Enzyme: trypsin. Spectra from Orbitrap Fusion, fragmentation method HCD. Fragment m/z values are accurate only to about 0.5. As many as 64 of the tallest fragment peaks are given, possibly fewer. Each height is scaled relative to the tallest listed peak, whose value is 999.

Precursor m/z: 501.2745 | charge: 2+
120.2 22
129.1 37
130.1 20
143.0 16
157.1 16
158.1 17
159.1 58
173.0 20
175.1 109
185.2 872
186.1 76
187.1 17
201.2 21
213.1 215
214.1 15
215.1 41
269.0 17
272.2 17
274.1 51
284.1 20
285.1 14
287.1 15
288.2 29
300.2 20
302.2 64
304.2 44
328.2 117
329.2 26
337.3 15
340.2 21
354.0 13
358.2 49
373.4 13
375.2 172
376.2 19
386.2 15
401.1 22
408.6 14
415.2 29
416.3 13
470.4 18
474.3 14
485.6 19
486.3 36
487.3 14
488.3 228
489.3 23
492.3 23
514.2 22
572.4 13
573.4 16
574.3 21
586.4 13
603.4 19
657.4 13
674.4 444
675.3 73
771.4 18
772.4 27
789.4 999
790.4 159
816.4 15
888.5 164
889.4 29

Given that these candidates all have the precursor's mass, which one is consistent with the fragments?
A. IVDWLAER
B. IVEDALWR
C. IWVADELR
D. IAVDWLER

IVDWLAER, listed as A. The b and y ions that match come to 11 for A, 5 for B, 7 for C and 7 for D.

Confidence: 99%
Fragment matches:
159.1: Imm-W
175.1: y1
185.2: a2
213.1: b2
300.2: a3
304.2: y2
328.2: b3
358.2: y3-NH3
375.2: y3
376.2: y3 13C
486.3: a4
488.3: y4
489.3: y4 13C
492.3: prec-H2O(2+)
514.2: b4
674.4: y5
675.3: y5 13C
772.4: y6-NH3
789.4: y6
790.4: y6 13C
888.5: y7
889.4: y7 13C